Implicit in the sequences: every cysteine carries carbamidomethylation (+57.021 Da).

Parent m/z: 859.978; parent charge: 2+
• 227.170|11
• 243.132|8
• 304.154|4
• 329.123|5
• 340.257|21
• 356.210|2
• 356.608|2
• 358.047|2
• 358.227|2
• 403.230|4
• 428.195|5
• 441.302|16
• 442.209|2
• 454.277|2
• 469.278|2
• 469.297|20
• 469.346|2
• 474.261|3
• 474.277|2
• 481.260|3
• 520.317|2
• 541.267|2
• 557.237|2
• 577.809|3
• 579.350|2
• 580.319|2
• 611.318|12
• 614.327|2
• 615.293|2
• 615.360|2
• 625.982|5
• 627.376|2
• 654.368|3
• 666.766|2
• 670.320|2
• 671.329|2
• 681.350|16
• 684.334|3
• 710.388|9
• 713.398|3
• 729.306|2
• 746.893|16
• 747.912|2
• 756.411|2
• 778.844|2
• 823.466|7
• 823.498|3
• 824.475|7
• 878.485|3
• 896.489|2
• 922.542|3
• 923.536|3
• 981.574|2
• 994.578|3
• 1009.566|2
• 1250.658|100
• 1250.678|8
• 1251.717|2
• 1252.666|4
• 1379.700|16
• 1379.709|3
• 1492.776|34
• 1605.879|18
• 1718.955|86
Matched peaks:
- 304.15: y2 +ER
- 403.23: y3 +V
- 474.26: y4 +A
- 611.32: y5 +H
- 710.39: y6 +V
- 823.47: y7 +L
- 922.54: y8 +V
- 1250.66: y11 +PCA
- 1379.71: y12 +E
- 1492.78: y13 +I
- 746.89: y13²⁺
- 1605.88: y14 +L
- 227.17: b2 +IL
- 340.26: b3 +I
- 469.30: b4 +E
- 896.49: b8
- 1009.57: b9 +L
- 681.35: y12-H2O²⁺
- 878.49: b8-H2O
- 441.30: a4
- 981.57: a9
- 1718.96: p
- 243.13: int IE
- 329.12: int PCA
- 428.20: int PCAV
- 824.48: y7 M+1
Rank 1: ILIEPCAVLVHAVER
Estimated probability: 0.99
Next best: none
Monoisotopic mass: 1717.9549 Da | Explained intensity: 80% | Backbone bonds with an ion: 11 of 14 | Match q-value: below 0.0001 | Measured neutral mass: 1717.941 Da | Residues the ladder does not order: P5-A7, E14-R15

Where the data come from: Peptides were generated by digestion with trypsin.